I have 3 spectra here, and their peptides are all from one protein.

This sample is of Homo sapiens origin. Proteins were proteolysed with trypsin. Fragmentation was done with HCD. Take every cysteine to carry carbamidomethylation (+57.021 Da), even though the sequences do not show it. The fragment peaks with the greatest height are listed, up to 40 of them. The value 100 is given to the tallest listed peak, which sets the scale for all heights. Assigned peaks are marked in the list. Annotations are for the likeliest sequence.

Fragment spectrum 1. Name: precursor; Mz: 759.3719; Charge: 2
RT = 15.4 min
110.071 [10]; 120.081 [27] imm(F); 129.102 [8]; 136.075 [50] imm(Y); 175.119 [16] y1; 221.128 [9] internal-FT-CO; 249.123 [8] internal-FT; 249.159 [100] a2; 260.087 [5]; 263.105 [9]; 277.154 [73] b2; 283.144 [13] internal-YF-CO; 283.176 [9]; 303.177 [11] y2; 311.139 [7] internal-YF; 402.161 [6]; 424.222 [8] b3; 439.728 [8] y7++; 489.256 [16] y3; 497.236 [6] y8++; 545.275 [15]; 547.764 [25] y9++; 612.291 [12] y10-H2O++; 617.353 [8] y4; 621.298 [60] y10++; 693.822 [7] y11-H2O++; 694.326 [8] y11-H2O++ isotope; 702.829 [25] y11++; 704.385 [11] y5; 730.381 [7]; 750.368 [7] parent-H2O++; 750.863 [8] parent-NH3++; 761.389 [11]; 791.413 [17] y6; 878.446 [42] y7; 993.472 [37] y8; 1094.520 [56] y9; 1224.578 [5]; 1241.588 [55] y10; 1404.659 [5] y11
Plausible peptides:
1. IYFTDSSSKWQR	0.99

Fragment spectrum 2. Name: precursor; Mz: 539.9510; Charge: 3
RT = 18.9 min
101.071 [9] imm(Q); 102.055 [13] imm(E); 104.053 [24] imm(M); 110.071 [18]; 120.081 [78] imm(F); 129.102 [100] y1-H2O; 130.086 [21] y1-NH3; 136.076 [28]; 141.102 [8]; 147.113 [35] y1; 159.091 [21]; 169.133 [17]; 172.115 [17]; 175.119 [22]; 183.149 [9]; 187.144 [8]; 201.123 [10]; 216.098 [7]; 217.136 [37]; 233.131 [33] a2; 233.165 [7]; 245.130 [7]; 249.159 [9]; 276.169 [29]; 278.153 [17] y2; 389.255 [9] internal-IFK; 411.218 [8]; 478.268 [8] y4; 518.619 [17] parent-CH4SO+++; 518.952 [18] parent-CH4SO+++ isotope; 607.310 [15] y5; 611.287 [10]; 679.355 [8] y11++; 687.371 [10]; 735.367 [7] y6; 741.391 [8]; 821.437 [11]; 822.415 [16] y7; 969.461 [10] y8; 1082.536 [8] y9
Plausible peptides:
1. M[Oxidation]IFKLFSQETVMK	0.99

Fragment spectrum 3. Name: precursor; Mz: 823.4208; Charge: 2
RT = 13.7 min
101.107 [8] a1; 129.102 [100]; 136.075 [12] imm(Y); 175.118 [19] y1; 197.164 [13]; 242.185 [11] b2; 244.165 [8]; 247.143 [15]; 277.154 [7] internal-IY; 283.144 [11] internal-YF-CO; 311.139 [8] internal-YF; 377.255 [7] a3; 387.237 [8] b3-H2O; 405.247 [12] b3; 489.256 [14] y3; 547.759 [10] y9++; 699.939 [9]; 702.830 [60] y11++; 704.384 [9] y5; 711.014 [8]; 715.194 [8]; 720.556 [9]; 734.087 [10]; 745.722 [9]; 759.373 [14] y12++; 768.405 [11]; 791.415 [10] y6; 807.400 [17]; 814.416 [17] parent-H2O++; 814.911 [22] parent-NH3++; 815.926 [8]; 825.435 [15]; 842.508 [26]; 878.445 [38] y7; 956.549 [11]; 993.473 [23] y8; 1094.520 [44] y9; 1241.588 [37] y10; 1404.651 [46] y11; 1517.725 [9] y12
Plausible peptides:
1. KIYFTDSSSKWQR	0.99

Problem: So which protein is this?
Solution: Adipocyte plasma membrane-associated protein (APMAP, Q9HDC9).

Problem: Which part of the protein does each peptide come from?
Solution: KIYFTDSSSKWQR (211-223), IYFTDSSSKWQR (212-223), MIFKLFSQETVMK (344-356).

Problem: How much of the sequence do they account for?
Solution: Residues covered: 26; residues in the protein: 416; coverage: 6%.